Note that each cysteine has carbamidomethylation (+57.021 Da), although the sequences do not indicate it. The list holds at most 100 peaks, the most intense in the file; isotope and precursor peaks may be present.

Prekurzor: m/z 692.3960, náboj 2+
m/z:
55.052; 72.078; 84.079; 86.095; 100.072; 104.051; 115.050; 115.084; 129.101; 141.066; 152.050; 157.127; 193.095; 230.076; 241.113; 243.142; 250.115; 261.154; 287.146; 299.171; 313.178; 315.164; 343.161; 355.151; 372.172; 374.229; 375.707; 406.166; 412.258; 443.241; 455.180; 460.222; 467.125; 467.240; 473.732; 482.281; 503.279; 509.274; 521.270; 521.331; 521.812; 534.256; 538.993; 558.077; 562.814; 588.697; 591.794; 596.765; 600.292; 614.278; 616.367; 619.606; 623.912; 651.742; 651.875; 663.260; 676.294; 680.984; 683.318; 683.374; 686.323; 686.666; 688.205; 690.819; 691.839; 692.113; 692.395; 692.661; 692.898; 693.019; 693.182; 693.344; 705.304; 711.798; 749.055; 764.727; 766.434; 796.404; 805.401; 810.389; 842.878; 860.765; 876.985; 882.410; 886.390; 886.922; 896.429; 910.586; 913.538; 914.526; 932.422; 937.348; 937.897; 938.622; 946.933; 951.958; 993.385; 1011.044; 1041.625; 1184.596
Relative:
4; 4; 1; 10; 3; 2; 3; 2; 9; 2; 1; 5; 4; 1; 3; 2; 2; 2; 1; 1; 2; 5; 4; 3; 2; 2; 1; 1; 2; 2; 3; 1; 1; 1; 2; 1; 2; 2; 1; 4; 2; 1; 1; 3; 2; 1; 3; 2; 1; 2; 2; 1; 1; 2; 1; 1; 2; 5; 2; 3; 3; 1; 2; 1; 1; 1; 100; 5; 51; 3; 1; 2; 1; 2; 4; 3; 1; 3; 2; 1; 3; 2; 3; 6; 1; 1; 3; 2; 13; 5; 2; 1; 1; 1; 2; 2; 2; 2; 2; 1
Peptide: (fo)-SNLKPVTLELGGK
Estimated confidence: tentative
Alternatives: S(fo)NLKPVTLELGGK (speculative)
Localization is not certain.
Precursor neutral mass: 1382.777 Da
Peak assignments for the first candidate:
mz,ion
86.095,immonium L/I
129.101,y1-H2O
230.076,b2
243.142,y3-H2O
261.154,y3
315.164,a3
343.161,b3
375.707,b7-H2O 2+
503.279,y5
616.367,y6
692.395,parent 2+
692.898,parent 2+ 13C
913.538,y9
1041.625,y10

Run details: The analysed material came from Morus alba. Sample details: material: suspension culture cells; extract: total protein, phenol extraction, tryptic digest; treatment: control (unelicited); time: 72 h. Proteins were digested with trypsin. How were the spectra acquired? On 6550 iFunnel Q-TOF LC/MS, using CID.